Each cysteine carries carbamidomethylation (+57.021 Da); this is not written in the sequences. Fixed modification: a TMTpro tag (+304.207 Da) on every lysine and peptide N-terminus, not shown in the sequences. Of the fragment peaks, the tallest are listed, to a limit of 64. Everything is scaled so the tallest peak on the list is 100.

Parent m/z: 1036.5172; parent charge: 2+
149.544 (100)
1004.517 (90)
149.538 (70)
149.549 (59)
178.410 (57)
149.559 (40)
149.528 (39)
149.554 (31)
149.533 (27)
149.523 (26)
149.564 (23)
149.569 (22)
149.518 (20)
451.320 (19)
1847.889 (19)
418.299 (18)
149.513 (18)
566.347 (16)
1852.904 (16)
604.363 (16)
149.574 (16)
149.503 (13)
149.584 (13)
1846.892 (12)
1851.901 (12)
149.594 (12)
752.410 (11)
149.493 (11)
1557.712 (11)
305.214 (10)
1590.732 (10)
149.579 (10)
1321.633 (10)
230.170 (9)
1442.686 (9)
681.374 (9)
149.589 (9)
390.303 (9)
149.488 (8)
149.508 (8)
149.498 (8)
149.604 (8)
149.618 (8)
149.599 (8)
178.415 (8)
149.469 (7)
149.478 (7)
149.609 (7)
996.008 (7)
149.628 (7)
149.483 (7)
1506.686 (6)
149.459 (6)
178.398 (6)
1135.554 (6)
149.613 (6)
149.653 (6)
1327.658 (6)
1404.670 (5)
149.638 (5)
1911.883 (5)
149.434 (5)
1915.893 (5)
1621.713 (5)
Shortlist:
1. LGEM[Oxidation]WNN[Ammonia-loss]TAADDK [less likely]
2. LGEM[Oxidation]WN[Ammonia-loss]NTAADDK [less likely]
Neutral mass: 2071.020 Da
Peak assignments under the best match: y1 +K = 451.320; y2 +D = 566.347; y3 +D = 681.374; y4 +A = 752.410; y8 = 1135.554; y9 +W = 1321.633; b1 +L = 418.299; b3 +GE = 604.363; b11 = 1506.686; b12 +D = 1621.713; y10-CH4SO = 1404.670; y12-CH4SO = 1590.732; b10-CH4SO = 1327.658; b11-CH4SO = 1442.686; b12-CH4SO = 1557.712; a1 = 390.303; prec-CH4SO²⁺ = 1004.517; intact tag = 305.214

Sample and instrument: The sample originates from Homo sapiens. The protease here was trypsin. Instrument: Orbitrap Fusion Lumos; fragmentation: HCD.